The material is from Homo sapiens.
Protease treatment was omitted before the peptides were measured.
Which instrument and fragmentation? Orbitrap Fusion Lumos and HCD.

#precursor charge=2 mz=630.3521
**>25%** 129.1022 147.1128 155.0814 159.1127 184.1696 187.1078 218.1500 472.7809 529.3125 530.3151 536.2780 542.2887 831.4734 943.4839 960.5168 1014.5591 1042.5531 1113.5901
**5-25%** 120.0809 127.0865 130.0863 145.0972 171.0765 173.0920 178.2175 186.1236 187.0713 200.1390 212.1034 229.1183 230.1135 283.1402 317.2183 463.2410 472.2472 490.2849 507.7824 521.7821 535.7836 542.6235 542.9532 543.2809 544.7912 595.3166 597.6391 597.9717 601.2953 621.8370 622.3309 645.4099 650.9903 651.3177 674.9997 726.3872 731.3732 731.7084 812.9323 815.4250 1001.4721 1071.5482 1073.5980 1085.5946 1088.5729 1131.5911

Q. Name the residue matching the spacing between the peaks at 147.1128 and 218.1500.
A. The match is alanine (A): gap 71.0372, residue mass 71.0371.

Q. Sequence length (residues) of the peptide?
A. Its length is 11 residues.

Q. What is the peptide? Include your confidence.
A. {"SVEERITQVAK": 0.99}

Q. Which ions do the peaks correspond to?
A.
| m/z | ion |
|---|---|
| 943.4839 | b8+ |
| 1113.5901 | b10+ |
| 1042.5531 | b9+ |
| 129.1022 | y1-H2O+ |
| 147.1128 | y1+ |
| 218.1500 | y2+ |
| 1014.5591 | a9+ |
| 159.1127 | a2+ |
| 187.1078 | b2+ |
| 472.7809 | y8++ |
| 130.0863 | y1-NH3+ |
| 1073.5980 | y9+ |
| 621.8370 | precursor-NH3++ |
| 472.2472 | b8++ |
| 463.2410 | b8-H2O++ |
| 1085.5946 | a10+ |
| 815.4250 | b7+ |
| 601.2953 | b5+ |
| 200.1390 | y2-H2O+ |
| 317.2183 | y3+ |
| 521.7821 | b9++ |
Another precursor seems to contribute: ATQEGEWKALK [z=2] - b2+ 173.0920, y5+ 645.4099, y7+ 831.4734, y8+ 960.5168, b9+ 1001.4721, y9+ 1088.5729